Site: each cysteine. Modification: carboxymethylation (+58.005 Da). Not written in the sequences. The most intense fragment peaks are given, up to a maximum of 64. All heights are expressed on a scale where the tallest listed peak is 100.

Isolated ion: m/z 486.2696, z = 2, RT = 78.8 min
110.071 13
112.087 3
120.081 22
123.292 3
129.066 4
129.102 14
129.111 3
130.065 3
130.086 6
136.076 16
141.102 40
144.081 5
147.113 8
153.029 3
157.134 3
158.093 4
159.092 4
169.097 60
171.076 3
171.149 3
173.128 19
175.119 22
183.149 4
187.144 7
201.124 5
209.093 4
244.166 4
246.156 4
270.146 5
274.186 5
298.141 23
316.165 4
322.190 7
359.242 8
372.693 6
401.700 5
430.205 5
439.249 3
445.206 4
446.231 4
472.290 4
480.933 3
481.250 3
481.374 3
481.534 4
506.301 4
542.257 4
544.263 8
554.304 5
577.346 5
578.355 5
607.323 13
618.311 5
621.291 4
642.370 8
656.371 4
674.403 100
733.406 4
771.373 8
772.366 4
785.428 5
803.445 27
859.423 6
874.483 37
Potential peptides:
* PAEPAFLAR - 99%
Mods: none | Chemical formula: C45H70N12O12 | Theoretical neutral mass: 970.5236 Da | Precursor error: +1.1 ppm | Backbone bonds with an ion: 8 of 8
Peak annotations:
110.071 13 unknown
112.087 3 imm. R-NH3
120.081 22 imm. F
123.292 3 unknown
129.066 4 unknown
129.102 14 unknown
129.111 3 unknown
130.065 3 unknown
130.086 6 unknown
136.076 16 unknown
141.102 40 a2
144.081 5 unknown
147.113 8 unknown
153.029 3 unknown
157.134 3 unknown
158.093 4 y1-NH3
159.092 4 unknown
169.097 60 b2
171.076 3 unknown
171.149 3 unknown
173.128 19 unknown
175.119 22 y1
183.149 4 unknown
187.144 7 unknown
201.124 5 unknown
209.093 4 unknown
244.166 4 unknown
246.156 4 y2
270.146 5 a3
274.186 5 unknown
298.141 23 b3
316.165 4 PAF internal
322.190 7 unknown
359.242 8 y3
372.693 6 unknown
401.700 5 unknown
430.205 5 unknown
439.249 3 unknown
445.206 4 EPAF internal
446.231 4 unknown
472.290 4 unknown
480.933 3 unknown
481.250 3 unknown
481.374 3 unknown
481.534 4 unknown
506.301 4 y4
542.257 4 unknown
544.263 8 unknown
554.304 5 unknown
577.346 5 y5
578.355 5 unknown
607.323 13 unknown
618.311 5 unknown
621.291 4 unknown
642.370 8 unknown
656.371 4 unknown
674.403 100 y6
733.406 4 unknown
771.373 8 unknown
772.366 4 unknown
785.428 5 y7-H2O
803.445 27 y7
859.423 6 unknown
874.483 37 y8

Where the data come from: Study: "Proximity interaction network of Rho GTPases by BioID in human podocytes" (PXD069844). The biological source of the sample is Homo sapiens. Doxycycline-induced BirA-Rho GTPase, 50 uM biotin 16 h, RIPA lysis, streptavidin pulldown, gel stacking band, trypsin digestion, nanoLC 3 h gradient, Orbitrap Fusion HCD, Mascot search. Sample details: material: immortalized podocytes, streptavidin pulldown; treatment: BioID bait Rac1; genotype: wild type. Digestion of the proteins employed trypsin. For these measurements the instrument was Orbitrap Fusion.